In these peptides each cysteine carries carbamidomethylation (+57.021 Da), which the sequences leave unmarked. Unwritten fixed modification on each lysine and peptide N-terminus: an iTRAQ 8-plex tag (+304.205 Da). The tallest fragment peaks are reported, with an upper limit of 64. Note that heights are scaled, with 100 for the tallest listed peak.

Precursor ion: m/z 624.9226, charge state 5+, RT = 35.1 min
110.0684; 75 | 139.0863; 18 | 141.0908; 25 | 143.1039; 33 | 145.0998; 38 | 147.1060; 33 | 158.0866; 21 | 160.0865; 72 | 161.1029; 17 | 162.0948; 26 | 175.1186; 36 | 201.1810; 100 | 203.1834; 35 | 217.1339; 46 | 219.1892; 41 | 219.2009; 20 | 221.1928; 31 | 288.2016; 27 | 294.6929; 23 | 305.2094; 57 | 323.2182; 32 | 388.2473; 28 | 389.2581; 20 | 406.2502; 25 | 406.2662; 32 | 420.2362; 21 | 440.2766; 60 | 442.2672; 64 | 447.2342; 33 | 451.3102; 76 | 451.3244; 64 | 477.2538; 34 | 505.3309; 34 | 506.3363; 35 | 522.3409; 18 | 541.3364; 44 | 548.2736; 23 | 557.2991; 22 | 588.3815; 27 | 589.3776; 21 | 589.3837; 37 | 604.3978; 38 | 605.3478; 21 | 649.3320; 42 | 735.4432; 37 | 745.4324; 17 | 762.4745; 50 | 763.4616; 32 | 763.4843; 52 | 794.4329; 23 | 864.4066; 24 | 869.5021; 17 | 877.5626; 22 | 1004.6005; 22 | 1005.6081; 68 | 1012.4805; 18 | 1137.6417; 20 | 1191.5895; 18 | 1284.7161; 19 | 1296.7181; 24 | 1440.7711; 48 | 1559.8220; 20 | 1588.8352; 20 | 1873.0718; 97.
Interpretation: HVVFTAETHNFPTGVAPFSGATTGTGGR
Probability correct: 90%
Error: +1.1 ppm | Share of listed intensity explained: 20% | From protein: Phosphoribosylformylglycinamidine synthase (Pfas, Q5SUR0) | Species: Mus musculus
Marked peaks:
110.0684; 75 (Imm-H) | 139.0863; 18 (unknown) | 141.0908; 25 (unknown) | 143.1039; 33 (unknown) | 145.0998; 38 (unknown) | 147.1060; 33 (unknown) | 158.0866; 21 (unknown) | 160.0865; 72 (unknown) | 161.1029; 17 (unknown) | 162.0948; 26 (unknown) | 175.1186; 36 (y1) | 201.1810; 100 (unknown) | 203.1834; 35 (unknown) | 217.1339; 46 (unknown) | 219.1892; 41 (unknown) | 219.2009; 20 (unknown) | 221.1928; 31 (unknown) | 288.2016; 27 (unknown) | 294.6929; 23 (unknown) | 305.2094; 57 (tag ion) | 323.2182; 32 (unknown) | 388.2473; 28 (unknown) | 389.2581; 20 (unknown) | 406.2502; 25 (unknown) | 406.2662; 32 (unknown) | 420.2362; 21 (unknown) | 440.2766; 60 (unknown) | 442.2672; 64 (b1) | 447.2342; 33 (y5) | 451.3102; 76 (unknown) | 451.3244; 64 (unknown) | 477.2538; 34 (unknown) | 505.3309; 34 (unknown) | 506.3363; 35 (unknown) | 522.3409; 18 (unknown) | 541.3364; 44 (b2) | 548.2736; 23 (y6) | 557.2991; 22 (unknown) | 588.3815; 27 (unknown) | 589.3776; 21 (unknown) | 589.3837; 37 (unknown) | 604.3978; 38 (unknown) | 605.3478; 21 (unknown) | 649.3320; 42 (y7) | 735.4432; 37 (unknown) | 745.4324; 17 (unknown) | 762.4745; 50 (unknown) | 763.4616; 32 (unknown) | 763.4843; 52 (unknown) | 794.4329; 23 (unknown) | 864.4066; 24 (y10) | 869.5021; 17 (unknown) | 877.5626; 22 (unknown) | 1004.6005; 22 (unknown) | 1005.6081; 68 (unknown) | 1012.4805; 18 (unknown) | 1137.6417; 20 (unknown) | 1191.5895; 18 (unknown) | 1284.7161; 19 (unknown) | 1296.7181; 24 (unknown) | 1440.7711; 48 (b10) | 1559.8220; 20 (unknown) | 1588.8352; 20 (unknown) | 1873.0718; 97 (unknown).

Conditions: The sample is from Mus musculus. Sample conditions: material: cultured fibroblast cells; time: 24 h treatment; medium: DMEM with 10% fetal bovine serum; mixed in run: normal NIH-3T3 and Ras-transformed NIH-3T3 cells treated with vehicle (DMSO), geldanamycin, PU-H71 or pochoxime A. The protein sample was treated with trypsin for digestion. The peptides were measured on TripleTOF 5600.